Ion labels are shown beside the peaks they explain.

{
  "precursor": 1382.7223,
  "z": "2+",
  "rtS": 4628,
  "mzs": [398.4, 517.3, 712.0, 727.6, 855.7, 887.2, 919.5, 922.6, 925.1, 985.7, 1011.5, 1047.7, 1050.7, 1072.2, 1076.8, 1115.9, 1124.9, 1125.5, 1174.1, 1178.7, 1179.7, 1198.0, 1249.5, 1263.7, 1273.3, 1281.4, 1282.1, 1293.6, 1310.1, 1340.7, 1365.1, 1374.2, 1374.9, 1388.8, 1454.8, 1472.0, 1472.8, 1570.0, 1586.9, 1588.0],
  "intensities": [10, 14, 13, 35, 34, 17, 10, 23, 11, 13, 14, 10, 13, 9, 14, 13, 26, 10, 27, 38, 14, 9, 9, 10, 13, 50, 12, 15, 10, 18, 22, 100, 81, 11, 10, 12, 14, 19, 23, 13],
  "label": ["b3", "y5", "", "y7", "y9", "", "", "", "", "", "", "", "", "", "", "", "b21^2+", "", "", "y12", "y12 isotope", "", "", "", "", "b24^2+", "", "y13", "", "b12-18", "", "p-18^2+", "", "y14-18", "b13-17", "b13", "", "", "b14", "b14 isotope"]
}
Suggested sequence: QLRPAWTFSTGLLN(+0.98)GHEGAPLVVDGK
Posterior probability: 0.90
Formula: C125H194N34O37; Monoisotopic mass: 2763.4344 Da; Intensity explained: 52%; Backbone bonds with an ion: 7 of 25; Observed mass: 2763.430 Da; Residues the ladder does not order: Q1-R3, P4-L13, G15-E17, G18-A19, P20-L21, V22-D24, G25-K26

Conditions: The specimen is from Methylorubrum extorquens PA1. The sample: strain: PA1; material: bacterial cells. Protease used: trypsin. Peptides were fragmented with HCD and the spectra were recorded on Orbitrap Fusion. Fragment masses are of low resolution, good to about 0.5 m/z.